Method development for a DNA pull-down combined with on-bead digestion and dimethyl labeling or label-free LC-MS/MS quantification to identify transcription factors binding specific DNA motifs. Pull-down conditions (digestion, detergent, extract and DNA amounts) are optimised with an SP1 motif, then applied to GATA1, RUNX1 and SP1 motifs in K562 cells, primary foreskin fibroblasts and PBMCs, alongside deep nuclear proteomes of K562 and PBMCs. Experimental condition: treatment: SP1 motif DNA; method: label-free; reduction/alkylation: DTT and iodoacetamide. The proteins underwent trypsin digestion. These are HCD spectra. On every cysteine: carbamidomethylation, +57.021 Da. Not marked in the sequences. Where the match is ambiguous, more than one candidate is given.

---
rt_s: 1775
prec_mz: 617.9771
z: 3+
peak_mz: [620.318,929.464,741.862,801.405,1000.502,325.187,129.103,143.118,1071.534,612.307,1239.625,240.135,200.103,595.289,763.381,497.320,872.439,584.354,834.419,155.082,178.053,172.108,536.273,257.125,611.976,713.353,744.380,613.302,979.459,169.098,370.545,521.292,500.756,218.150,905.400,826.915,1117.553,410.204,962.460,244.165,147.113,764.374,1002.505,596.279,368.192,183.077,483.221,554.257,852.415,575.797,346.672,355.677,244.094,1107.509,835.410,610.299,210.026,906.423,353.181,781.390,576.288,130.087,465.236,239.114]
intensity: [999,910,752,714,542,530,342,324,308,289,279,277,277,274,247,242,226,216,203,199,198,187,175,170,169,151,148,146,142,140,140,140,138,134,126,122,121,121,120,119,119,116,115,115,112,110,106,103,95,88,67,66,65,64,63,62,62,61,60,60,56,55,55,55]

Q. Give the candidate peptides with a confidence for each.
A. QAGIGGEPAAAGAGCSPRPK
Chance of being right: 99%
Alternatives: none close

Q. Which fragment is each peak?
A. y13^2+ = 620.318 | y9 = 929.464 | y16^2+ = 741.862 | y7 = 801.405 | y10 = 1000.502 | y1-H2O = 129.103 | y11 = 1071.534 | precursor-NH3^3+ = 612.307 | y13 = 1239.625 | PAA internal = 240.135 | b2 = 200.103 | b7-H2O = 595.289 | b9-H2O = 763.381 | y4 = 497.320 | y8 = 872.439 | y5 = 584.354 | b10-H2O = 834.419 | a2 = 172.108 | y11^2+ = 536.273 | b3 = 257.125 | precursor-H2O^3+ = 611.976 | y15^2+ = 713.353 | y6 = 744.380 | b7 = 613.302 | PA internal = 169.098 | y10^2+ = 500.756 | y18^2+ = 826.915 | b5-NH3 = 410.204 | b12-H2O = 962.460 | y2 = 244.165 | y1 = 147.113 | PAAAG internal = 368.192 | b2-NH3 = 183.077 | b10 = 852.415 | GGE internal = 244.094 | b11-NH3 = 906.423 | b4-NH3 = 353.181 | b9 = 781.390 | y1-NH3 = 130.087 | y9^2+ = 465.236 | b3-H2O = 239.114

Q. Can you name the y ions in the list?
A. y1, y2, y4, y5, y6, y7, y8, y9, y10, y11, y13, y15, y16 and y18.